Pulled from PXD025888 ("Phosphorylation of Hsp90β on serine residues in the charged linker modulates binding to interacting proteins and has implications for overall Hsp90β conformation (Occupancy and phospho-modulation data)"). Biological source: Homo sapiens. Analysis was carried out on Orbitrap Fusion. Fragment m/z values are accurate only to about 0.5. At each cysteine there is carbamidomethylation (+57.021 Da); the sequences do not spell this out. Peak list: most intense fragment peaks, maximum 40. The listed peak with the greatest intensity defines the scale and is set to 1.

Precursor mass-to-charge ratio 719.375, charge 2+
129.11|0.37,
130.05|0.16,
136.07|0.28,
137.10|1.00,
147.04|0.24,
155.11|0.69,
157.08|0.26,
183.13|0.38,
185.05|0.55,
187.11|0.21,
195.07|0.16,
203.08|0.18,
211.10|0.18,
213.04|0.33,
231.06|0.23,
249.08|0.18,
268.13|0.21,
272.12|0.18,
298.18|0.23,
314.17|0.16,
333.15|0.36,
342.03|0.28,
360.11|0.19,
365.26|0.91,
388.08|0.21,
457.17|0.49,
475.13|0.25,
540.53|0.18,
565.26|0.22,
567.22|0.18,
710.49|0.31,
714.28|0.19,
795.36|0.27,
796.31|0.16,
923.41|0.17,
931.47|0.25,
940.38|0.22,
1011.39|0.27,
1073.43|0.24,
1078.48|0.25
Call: ETEFK(+8)DDSLPIK(+8) [0.99]
Mods: a heavy SILAC label on K5 and a heavy SILAC label on K12
Elemental formula: C51[13C]12H100N10[15N]4O23
Monoisotopic mass: 1436.7370 Da
Cleavages seen: 8 of 11
Protein's organism: Homo sapiens
Observed mass: 1436.735 Da
Annotation:
* 137.10 = y1-H2O
* 155.11 = y1
* 203.08 = a2
* 213.04 = b2-H2O
* 231.06 = b2
* 268.13 = y2
* 342.03 = b3-H2O
* 360.11 = b3
* 365.26 = y3
* 457.17 = y8-H2O^2
* 565.26 = y5
* 710.49 = precursor-H2O^2
* 795.36 = y7
* 796.31 = y7 iso1
* 931.47 = y8
* 1073.43 = b9
* 1078.48 = y9